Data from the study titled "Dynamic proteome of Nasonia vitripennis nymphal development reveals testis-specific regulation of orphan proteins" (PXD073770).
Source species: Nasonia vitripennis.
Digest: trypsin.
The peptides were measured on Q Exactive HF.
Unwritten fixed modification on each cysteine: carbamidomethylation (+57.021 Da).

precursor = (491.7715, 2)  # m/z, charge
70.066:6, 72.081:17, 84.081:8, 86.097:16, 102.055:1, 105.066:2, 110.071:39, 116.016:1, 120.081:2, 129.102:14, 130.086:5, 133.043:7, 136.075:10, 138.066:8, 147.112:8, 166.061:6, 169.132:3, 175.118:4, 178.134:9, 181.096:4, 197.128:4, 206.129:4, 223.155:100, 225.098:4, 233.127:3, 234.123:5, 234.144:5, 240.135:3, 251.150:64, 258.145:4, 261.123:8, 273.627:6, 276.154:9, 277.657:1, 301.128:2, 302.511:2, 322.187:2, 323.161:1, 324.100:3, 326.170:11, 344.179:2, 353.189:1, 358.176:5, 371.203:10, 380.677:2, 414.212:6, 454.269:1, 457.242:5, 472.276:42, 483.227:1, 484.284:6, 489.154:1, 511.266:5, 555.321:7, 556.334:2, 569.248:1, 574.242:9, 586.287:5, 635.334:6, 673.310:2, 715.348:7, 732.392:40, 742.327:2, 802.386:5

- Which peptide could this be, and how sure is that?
  HIPYPVEK, probability 0.99

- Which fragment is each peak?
  70.07 (immonium P); 72.08 (immonium V); 84.08 (immonium K-NH3); 86.10 (immonium L/I); 102.06 (immonium E); 110.07 (immonium H); 129.10 (y1-H2O); 130.09 (y1-NH3); 136.08 (immonium Y); 147.11 (y1); 169.13 (int. PV-CO); 197.13 (int. PV); 223.16 (a2); 233.13 (int. PY-CO); 251.15 (b2); 258.15 (y2-H2O); 261.12 (int. PY); 276.15 (y2); 326.17 (int. PVE); 358.18 (int. PYP); 454.27 (y4-H2O); 457.24 (int. PYPV); 472.28 (y4); 511.27 (b4); 586.29 (int. PYPVE); 635.33 (y5); 732.39 (y6)

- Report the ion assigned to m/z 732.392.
  The ion y6 accounts for m/z 732.392: the last 6 residues (PYPVEK), charge 1+.

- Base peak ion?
  At m/z 223.155 the ion is a2, which denotes the first 2 residues (HI), charge 1+, minus CO.

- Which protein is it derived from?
  Uncharacterized protein (100120344, A0A7M6UMG7), residues 106 to 113.

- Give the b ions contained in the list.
  b2 and b4.